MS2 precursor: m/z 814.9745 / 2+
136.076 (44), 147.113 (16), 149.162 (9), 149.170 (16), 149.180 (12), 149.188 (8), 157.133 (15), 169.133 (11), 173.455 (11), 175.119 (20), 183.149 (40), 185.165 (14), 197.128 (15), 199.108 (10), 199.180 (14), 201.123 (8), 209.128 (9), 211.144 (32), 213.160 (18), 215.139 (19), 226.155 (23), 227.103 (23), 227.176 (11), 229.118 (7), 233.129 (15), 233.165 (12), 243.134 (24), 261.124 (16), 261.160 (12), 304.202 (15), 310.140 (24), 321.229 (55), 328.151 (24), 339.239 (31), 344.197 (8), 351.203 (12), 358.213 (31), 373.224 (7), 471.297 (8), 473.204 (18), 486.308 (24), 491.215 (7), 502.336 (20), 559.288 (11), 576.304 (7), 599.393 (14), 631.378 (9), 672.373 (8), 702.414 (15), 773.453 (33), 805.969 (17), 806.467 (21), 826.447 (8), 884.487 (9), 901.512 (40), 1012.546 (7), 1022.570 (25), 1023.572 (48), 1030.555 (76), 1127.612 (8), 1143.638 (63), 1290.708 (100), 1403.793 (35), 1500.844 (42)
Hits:
1. KPIFIEQAAELLTR, probability 99%
Modifications: none
Theoretical neutral mass: 1627.9297 Da
Error: +2.9 ppm
Bonds covered: 11 of 13
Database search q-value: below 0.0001
Species: Fusobacterium nucleatum
Neutral mass: 1627.934 Da
Stretches of unproven order: L11-T13
Peak labels: 175.119 y1, 183.149 int PI-CO, 197.128 int LT-H2O, 199.180 int LL-CO, 209.128 b2-NH3, 211.144 int PI, 215.139 int LT, 226.155 b2, 227.176 int LL, 233.165 int IF-CO, 243.134 int IE, 261.160 int IF, 321.229 b3-H2O, 339.239 b3, 358.213 int PIF, 471.297 int PIFI, 486.308 b4, 502.336 y4, 599.393 b5, 631.378 y5, 702.414 y6, 773.453 y7, 805.969 prec-H2O^2, 806.467 prec-NH3^2, 884.487 y8-NH3, 901.512 y8, 1012.546 y9-H2O, 1030.555 y9, 1127.612 b10, 1143.638 y10, 1290.708 y11, 1403.793 y12, 1500.844 y13
Probable second peptide in the scan: YPETIPVFTNIGFK, charge 2, m/z 813.43; its peaks: 147.113 y1, 261.124 b2, 351.203 y3, 491.215 b4, 826.447 y7, 1022.570 y9

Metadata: The origin of the sample is Fusobacterium nucleatum subsp. nucleatum ATCC 23726. Experimental condition: strain: ATCC 23726; material: cells; genome: NZ_CP028109.1. Enzymatic digestion was performed using trypsin. How were the spectra acquired? On Orbitrap Fusion, using HCD.